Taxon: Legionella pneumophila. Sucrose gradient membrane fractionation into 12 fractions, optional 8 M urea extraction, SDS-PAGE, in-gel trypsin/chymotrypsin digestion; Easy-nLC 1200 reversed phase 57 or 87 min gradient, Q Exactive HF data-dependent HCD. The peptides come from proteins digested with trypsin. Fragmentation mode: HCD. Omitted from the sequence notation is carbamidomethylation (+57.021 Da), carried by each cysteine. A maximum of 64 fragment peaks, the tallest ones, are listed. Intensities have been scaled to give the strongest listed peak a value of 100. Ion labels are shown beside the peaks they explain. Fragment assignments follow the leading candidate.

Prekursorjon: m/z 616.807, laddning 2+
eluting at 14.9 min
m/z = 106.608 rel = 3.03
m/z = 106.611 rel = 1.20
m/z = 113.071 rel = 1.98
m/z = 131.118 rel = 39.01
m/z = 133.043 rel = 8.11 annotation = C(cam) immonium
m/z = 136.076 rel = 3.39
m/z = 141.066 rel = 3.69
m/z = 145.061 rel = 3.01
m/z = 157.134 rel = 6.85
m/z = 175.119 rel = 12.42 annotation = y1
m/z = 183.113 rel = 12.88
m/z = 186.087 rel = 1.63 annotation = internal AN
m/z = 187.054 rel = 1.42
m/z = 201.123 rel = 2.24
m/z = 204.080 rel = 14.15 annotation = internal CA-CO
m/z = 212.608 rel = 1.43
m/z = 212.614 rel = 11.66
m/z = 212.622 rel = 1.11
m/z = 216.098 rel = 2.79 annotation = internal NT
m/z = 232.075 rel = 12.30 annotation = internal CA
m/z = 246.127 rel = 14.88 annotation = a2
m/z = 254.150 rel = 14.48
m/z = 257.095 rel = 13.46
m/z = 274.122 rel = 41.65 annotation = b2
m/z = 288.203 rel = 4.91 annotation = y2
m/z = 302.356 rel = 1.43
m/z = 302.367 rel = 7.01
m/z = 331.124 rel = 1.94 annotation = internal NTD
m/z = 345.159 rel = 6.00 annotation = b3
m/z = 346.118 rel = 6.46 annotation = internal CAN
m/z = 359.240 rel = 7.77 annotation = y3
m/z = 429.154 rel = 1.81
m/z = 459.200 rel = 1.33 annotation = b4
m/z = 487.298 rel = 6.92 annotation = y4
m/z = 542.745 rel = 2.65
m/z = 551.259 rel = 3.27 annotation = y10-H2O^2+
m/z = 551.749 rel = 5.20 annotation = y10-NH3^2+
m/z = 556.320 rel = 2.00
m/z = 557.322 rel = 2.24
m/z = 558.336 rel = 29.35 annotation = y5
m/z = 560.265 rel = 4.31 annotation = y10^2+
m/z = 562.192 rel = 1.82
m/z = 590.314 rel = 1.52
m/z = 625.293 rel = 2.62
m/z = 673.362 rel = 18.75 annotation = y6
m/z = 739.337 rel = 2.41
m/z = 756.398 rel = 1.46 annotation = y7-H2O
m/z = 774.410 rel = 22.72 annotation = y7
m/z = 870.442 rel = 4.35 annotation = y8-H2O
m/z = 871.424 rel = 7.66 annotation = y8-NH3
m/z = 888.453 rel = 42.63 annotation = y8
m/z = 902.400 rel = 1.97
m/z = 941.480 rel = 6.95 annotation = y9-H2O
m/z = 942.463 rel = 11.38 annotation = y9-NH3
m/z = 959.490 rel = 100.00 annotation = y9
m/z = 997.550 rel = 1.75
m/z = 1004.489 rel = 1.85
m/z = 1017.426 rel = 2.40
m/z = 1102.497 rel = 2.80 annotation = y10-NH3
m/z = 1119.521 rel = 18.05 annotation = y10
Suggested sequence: ICANTDAQALR
ID confidence: 0.99
Other contenders: nothing close
Modified residues: only the fixed ones | Chemical formula: C49H85N17O18S | Calculated mass: 1231.5979 Da | Share of listed intensity explained: 73% | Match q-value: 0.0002 | Source protein: Cell division protein FtsZ (ftsZ, A0A2S6EV62) | Organism: Legionella pneumophila | Neutral mass: 1231.599 Da